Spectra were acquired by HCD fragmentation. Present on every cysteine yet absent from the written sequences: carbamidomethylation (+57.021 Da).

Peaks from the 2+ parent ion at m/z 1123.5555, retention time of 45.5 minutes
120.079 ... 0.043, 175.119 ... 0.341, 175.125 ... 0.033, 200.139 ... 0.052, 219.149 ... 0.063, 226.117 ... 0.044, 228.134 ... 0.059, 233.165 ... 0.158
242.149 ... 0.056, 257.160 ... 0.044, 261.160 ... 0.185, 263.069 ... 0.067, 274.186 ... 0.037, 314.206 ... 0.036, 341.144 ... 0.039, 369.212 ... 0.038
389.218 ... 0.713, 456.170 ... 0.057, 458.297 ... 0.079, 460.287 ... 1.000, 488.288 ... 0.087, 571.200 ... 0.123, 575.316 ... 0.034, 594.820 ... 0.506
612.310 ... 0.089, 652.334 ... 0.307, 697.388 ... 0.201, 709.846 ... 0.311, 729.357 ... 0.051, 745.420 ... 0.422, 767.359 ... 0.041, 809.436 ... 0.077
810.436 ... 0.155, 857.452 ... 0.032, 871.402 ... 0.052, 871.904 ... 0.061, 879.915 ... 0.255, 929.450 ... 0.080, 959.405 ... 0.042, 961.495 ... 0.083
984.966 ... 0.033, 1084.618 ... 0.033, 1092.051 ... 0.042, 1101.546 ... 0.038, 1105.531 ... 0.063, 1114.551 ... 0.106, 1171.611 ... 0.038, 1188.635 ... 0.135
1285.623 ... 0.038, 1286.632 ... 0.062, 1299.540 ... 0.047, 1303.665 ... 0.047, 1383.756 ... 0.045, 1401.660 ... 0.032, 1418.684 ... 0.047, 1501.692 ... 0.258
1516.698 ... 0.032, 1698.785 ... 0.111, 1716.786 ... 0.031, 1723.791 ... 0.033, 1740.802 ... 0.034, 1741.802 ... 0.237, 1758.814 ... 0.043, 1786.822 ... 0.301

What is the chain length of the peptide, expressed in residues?
A total of 20 residues.

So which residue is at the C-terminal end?
It is arginine (R).

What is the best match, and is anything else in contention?
FIQVPQDDDARTDAVDSVVR, 0.99

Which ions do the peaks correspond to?
immonium F = 120.079; y1 = 175.119; QV-CO internal = 200.139; PQ internal = 226.117; QV internal = 228.134; a2 = 233.165; IQ internal = 242.149; y2-NH3 = 257.160; b2 = 261.160; y2 = 274.186; PQD internal = 341.144; b3 = 389.218; PQDD internal = 456.170; y4 = 460.287; b4 = 488.288; PQDDD internal = 571.200; y5 = 575.316; y11 2+ = 594.820; y12 2+ = 652.334; y13 2+ = 709.846; y7 = 745.420; y14 2+ = 767.359; y16-NH3 2+ = 871.402; y16-NH3 2+ 13C = 871.904; y16 2+ = 879.915; y17 2+ = 929.450; y9 = 961.495; y18-NH3 2+ = 984.966; prec-H2O 2+ = 1114.551; y11-NH3 = 1171.611; y11 = 1188.635; b11 = 1285.623; y12-NH3 = 1286.632; y12 = 1303.665; y13-NH3 = 1401.660; y13 = 1418.684; b13 = 1501.692; y14-NH3 = 1516.698; y16-H2O = 1740.802; y16-NH3 = 1741.802; y16 = 1758.814; b16 = 1786.822